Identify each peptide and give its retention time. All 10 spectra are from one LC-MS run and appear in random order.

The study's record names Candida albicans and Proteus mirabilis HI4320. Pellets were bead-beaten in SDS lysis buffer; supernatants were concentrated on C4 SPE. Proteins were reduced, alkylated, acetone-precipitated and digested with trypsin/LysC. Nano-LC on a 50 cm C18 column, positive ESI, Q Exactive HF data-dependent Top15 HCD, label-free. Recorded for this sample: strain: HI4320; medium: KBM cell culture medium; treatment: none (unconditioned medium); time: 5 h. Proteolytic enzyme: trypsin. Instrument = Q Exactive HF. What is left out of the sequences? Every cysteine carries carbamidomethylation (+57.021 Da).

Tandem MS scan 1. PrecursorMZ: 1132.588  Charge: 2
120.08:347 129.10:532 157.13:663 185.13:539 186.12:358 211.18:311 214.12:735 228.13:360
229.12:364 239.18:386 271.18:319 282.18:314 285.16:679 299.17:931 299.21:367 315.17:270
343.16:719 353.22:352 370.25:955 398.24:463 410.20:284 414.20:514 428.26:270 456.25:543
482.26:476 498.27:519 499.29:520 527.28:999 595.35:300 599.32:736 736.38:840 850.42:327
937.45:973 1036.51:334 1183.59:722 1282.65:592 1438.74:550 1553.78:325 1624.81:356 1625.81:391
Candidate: ALGGVELADGVVFVSNHTGFFK
Confidence in the match: near certain, 99%
Peak assignments: 120.08 = F immonium | 129.10 = y1-H2O | 157.13 = a2 | 185.13 = b2 | 214.12 = internal GGV | 228.13 = internal LGG | 229.12 = internal VE | 271.18 = a4 | 299.17 = b4 | 343.16 = internal GGVE | 370.25 = a5 | 398.24 = b5 | 498.27 = y4 | 499.29 = a6 | 527.28 = b6 | 599.32 = y5 | 736.38 = y6 | 850.42 = y7 | 937.45 = y8 | 1036.51 = y9 | 1183.59 = y10 | 1282.65 = y11 | 1438.74 = y13 | 1553.78 = y14 | 1624.81 = y15 | 1625.81 = y15 isotope
RT (min): 154.8

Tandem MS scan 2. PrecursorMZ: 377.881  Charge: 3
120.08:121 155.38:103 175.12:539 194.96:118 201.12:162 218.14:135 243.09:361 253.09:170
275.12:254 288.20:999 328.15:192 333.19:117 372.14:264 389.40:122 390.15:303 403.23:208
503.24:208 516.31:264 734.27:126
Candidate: HHDIIIDLR
Confidence in the match: near certain, 99%
Peak assignments: 175.12 = y1 | 253.09 = internal HD | 275.12 = b2 | 288.20 = y2 | 372.14 = b3-H2O | 390.15 = b3 | 403.23 = y3 | 503.24 = b4 | 516.31 = y4
RT (min): 50.9

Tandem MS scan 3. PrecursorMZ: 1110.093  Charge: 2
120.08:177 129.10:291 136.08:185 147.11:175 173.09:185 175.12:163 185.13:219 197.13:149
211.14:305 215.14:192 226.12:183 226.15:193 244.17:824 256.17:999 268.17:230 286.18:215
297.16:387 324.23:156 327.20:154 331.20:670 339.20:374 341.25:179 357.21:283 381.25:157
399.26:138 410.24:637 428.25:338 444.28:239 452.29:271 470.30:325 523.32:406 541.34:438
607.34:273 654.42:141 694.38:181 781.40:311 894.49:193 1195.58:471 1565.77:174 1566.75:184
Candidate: AALLTALEQLGEDISSYLSPK
Confidence in the match: very likely, 95%
Peak assignments: 129.10 = y1-H2O | 136.08 = Y immonium | 147.11 = y1 | 173.09 = internal TA | 185.13 = internal AL | 197.13 = internal LT-H2O | 215.14 = internal LT | 226.15 = y2-H2O | 244.17 = y2 | 256.17 = b3 | 268.17 = internal LTA-H2O | 286.18 = internal LTA | 331.20 = y3 | 399.26 = internal ALLT | 444.28 = y4 | 452.29 = b5-H2O | 470.30 = b5 | 523.32 = b6-H2O | 541.34 = b6 | 607.34 = y5 | 654.42 = b7 | 694.38 = y6 | 781.40 = y7 | 894.49 = y8 | 1195.58 = y11 | 1565.77 = y14
RT (min): 189.0

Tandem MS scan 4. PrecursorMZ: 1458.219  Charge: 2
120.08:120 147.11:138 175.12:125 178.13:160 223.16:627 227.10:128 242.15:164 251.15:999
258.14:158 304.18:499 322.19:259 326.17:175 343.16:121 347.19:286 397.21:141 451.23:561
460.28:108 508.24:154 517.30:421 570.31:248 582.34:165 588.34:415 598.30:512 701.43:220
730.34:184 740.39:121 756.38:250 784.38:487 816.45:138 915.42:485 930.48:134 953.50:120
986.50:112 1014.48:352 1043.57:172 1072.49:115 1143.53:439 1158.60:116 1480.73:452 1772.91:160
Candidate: HLAEFWMVEPEVAFADLNDIAGLAEK
Confidence in the match: near certain, 99%
Peak assignments: 120.08 = F immonium | 147.11 = y1 | 223.16 = a2 | 227.10 = internal EP | 242.15 = internal IAG | 251.15 = b2 | 258.14 = y2-H2O | 304.18 = b3-H2O | 322.19 = b3 | 326.17 = internal VEP | 343.16 = internal DLN | 347.19 = y3 | 397.21 = internal PEVA | 451.23 = b4 | 460.28 = y4 | 517.30 = y5 | 570.31 = a5 | 588.34 = y6 | 598.30 = b5 | 756.38 = a6 | 784.38 = b6 | 816.45 = y8 | 915.42 = b7 | 930.48 = y9 | 986.50 = a8 | 1014.48 = b8 | 1043.57 = y10 | 1143.53 = b9 | 1158.60 = y11 | 1772.91 = y17
RT (min): 178.8

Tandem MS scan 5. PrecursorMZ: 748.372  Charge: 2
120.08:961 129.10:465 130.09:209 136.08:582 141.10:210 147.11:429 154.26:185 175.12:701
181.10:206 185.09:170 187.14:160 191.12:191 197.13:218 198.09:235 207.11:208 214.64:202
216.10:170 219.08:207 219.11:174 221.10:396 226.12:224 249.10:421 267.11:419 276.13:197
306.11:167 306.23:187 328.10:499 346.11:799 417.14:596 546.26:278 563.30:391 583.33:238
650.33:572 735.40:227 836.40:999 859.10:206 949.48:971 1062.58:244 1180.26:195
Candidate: QSM(+15.99)ALIWSPQYR
Confidence in the match: near certain, 99%
Peak assignments: 136.08 = Y immonium | 175.12 = y1 | 185.09 = internal SP | 198.09 = b2-H2O | 216.10 = b2 | 219.08 = internal M(+15.99)A | 226.12 = internal PQ | 306.11 = internal SM(+15.99)A | 346.11 = b3-NH3 | 417.14 = b4-NH3 | 546.26 = y4-NH3 | 563.30 = y4 | 650.33 = y5 | 836.40 = y6 | 949.48 = y7 | 1062.58 = y8
RT (min): 84.7

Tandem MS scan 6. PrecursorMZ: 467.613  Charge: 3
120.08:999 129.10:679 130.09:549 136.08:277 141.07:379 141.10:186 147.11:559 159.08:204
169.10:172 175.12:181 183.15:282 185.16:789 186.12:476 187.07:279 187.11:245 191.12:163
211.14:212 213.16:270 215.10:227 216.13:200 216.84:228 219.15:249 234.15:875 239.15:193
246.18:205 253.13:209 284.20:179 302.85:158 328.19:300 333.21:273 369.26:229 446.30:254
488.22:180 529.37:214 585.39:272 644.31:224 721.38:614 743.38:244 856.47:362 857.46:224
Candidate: LVRPFQDVLVSK
Confidence in the match: near certain, 99%
Peak assignments: 120.08 = F immonium | 129.10 = y1-H2O | 130.09 = y1-NH3 | 147.11 = y1 | 169.10 = internal VS-H2O | 185.16 = a2 | 187.11 = internal VS | 213.16 = b2 | 215.10 = internal DV | 216.13 = y2-H2O | 234.15 = y2 | 328.19 = internal DVL | 333.21 = y3 | 369.26 = b3 | 446.30 = y4 | 488.22 = internal PFQD | 856.47 = b7
RT (min): 68.2

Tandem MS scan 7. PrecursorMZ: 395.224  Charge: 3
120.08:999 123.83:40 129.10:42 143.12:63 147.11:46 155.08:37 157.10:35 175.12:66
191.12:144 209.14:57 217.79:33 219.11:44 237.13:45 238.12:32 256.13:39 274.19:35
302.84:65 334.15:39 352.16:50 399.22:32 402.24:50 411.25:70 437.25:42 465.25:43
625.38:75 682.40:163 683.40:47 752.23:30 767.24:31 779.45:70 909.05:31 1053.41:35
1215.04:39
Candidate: FAVSPGTIHVR
Confidence in the match: near certain, 99%
Peak assignments: 120.08 = F immonium | 155.08 = internal PG | 175.12 = y1 | 191.12 = a2 | 209.14 = internal HV-CO | 219.11 = b2 | 237.13 = internal HV | 238.12 = internal PGT-H2O | 256.13 = internal PGT | 274.19 = y2 | 411.25 = y3 | 625.38 = y5 | 682.40 = y6 | 779.45 = y7
RT (min): 49.5

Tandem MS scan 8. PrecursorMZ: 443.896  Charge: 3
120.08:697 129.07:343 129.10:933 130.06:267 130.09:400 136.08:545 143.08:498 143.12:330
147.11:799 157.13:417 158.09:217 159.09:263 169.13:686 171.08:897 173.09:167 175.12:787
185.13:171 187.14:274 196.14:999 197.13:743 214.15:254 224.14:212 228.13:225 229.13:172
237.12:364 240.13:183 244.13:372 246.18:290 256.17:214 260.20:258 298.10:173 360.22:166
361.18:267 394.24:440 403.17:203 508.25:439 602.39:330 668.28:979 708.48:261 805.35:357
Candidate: QILGIHCFGER
Confidence in the match: near certain, 99%
Peak assignments: 120.08 = F immonium | 158.09 = y1-NH3 | 175.12 = y1 | 214.15 = a2 | 224.14 = b2-H2O | 361.18 = y3 | 394.24 = b4-H2O | 403.17 = y6^2+ | 508.25 = y4 | 668.28 = y5 | 805.35 = y6
RT (min): 55.3

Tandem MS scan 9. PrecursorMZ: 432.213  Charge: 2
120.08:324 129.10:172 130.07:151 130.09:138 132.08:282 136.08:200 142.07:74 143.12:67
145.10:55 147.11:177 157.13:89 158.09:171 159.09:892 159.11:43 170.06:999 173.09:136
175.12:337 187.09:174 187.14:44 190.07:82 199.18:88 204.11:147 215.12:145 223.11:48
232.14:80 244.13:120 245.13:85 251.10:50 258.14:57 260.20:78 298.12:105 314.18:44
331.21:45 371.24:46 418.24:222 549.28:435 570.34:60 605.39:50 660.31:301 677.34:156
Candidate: WQMSVGR
Confidence in the match: near certain, 99%
Peak assignments: 158.09 = y1-NH3 | 159.09 = W immonium | 175.12 = y1 | 215.12 = y2-NH3 | 232.14 = y2 | 244.13 = internal SVG | 298.12 = b2-NH3 | 314.18 = y3-NH3 | 331.21 = y3 | 418.24 = y4 | 549.28 = y5 | 660.31 = y6-NH3 | 677.34 = y6
RT (min): 41.3

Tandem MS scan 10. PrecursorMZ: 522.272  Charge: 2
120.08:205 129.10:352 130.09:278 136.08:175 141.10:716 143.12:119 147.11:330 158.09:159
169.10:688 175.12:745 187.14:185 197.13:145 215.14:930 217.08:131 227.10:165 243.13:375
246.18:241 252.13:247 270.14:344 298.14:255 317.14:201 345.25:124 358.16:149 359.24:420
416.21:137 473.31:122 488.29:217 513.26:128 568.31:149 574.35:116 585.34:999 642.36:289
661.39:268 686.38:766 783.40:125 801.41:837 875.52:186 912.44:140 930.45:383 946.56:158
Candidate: IEDTPEALR
Confidence in the match: near certain, 99%
Peak assignments: 158.09 = y1-NH3 | 175.12 = y1 | 215.14 = a2 | 217.08 = internal DT | 227.10 = internal PE | 243.13 = b2 | 298.14 = internal PEA | 358.16 = b3 | 359.24 = y3 | 488.29 = y4 | 513.26 = p-H2O^2+ | 568.31 = y5-NH3 | 585.34 = y5 | 686.38 = y6 | 783.40 = y7-H2O | 801.41 = y7 | 912.44 = y8-H2O | 930.45 = y8
RT (min): 33.2